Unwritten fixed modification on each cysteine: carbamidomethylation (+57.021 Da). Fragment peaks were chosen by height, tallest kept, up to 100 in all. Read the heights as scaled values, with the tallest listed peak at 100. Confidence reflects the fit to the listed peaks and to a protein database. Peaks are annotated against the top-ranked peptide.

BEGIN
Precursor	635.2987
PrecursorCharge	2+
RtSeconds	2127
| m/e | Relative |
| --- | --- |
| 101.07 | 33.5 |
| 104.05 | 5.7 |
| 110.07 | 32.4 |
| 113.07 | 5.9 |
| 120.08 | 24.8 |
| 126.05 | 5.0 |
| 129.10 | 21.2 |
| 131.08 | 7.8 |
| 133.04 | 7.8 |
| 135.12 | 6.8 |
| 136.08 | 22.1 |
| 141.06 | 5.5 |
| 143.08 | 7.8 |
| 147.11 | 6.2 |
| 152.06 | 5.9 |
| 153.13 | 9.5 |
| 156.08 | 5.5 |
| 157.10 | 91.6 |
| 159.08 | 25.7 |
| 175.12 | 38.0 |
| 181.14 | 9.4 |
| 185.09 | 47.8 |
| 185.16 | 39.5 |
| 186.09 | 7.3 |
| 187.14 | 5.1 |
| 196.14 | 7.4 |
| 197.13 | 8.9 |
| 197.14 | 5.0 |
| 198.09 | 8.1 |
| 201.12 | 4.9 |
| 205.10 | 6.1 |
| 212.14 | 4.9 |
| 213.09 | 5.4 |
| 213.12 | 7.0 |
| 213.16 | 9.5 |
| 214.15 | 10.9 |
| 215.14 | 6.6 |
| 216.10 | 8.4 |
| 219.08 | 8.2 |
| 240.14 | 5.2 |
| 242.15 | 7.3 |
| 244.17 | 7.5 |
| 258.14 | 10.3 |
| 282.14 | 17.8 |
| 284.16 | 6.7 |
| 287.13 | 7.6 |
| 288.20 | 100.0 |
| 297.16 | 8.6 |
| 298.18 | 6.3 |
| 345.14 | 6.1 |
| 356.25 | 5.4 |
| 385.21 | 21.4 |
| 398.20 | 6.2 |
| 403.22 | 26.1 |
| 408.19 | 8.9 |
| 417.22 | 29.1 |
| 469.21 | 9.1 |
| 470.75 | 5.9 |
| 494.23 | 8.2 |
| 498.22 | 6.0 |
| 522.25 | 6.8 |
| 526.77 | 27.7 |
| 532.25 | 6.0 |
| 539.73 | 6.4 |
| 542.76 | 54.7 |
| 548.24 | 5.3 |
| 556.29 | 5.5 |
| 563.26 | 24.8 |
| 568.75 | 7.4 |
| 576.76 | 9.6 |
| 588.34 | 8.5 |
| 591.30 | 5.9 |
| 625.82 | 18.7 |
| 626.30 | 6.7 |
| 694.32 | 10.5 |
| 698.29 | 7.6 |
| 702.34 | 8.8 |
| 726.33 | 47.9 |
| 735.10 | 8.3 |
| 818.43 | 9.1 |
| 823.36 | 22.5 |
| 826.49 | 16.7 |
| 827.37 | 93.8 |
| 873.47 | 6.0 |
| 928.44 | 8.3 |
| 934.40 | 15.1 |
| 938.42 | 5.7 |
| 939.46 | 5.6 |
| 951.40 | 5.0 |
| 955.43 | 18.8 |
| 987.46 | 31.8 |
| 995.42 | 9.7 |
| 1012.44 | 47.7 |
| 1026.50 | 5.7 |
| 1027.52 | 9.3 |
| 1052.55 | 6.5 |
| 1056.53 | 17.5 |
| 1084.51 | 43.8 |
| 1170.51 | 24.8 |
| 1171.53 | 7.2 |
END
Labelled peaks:
101.07: immonium Q
129.10: a2
133.04: immonium C(cam)
136.08: immonium Y
157.10: b2
175.12: y1
198.09: int(GTG-H2O)
216.10: int(GTG)
240.14: b3-H2O
258.14: b3
287.13: int(TGQ)
288.20: y2
297.16: b4-H2O
469.21: y7-H2O^2
498.22: y8-NH3^2
548.24: y9-H2O^2
563.26: y4
576.76: y10-H2O^2
726.33: y5
827.37: y6
955.43: y7
995.42: y8-NH3
1012.44: y8
Putative IDs:
  VGTGQTYCDLR, probability 99%
Modified residues: only the fixed ones
Molecular formula: C52H84N16O19S
Calculated monoisotopic mass: 1268.5819 Da
Precursor error: +0.7 ppm
Share of listed intensity explained: 40%
Taxon: Homo sapiens
Residues the ladder does not order: V1-G2, C8-D9

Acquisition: The biological source of the sample is Homo sapiens. Steady-state SILAC comparison of autophagy-deficient (Atg5 knockout) and wild-type primary human fibroblasts. Heavy-labeled wild-type cells with vector were mixed 1:1 with unlabeled Atg5-/- cells from quiescent cultures, then fractionated and analyzed by LC-MS/MS. The sample: run type: fraction series; material: primary fibroblasts, quiescent; genotype: mixed 1:1: Atg5 knockout and wild type with vector; method: SILAC 13C6 Arg/Lys heavy (wild type) vs light (Atg5-/-), high-pH fractionation, Q Exactive; silac mix: heavy wild type plus vector, light Atg5-/-; fraction: fraction 3. Fragmentation | HCD.